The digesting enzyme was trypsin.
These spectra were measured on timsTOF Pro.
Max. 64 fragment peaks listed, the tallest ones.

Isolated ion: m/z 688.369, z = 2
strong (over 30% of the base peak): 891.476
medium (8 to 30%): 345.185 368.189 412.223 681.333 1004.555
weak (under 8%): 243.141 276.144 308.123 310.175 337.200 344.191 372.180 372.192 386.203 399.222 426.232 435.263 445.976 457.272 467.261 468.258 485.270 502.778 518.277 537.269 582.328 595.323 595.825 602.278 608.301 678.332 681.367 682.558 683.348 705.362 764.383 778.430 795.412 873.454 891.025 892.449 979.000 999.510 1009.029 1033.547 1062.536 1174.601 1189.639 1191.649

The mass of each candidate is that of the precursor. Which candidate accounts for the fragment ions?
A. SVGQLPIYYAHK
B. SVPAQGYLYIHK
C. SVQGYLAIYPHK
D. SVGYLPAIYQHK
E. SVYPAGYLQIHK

SVGQLPIYYAHK (A).

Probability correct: 0.99
Labelled peaks:
891.476	y7
1004.555	y8
681.333	y5
485.270	b5
595.825	y10++ isotope
502.778	y8++
372.192	b4
582.328	b6
344.191	a4
595.323	y10++
337.200	y3-H2O
467.261	b5-H2O
518.277	y4
537.269	PIYY internal
1189.639	y10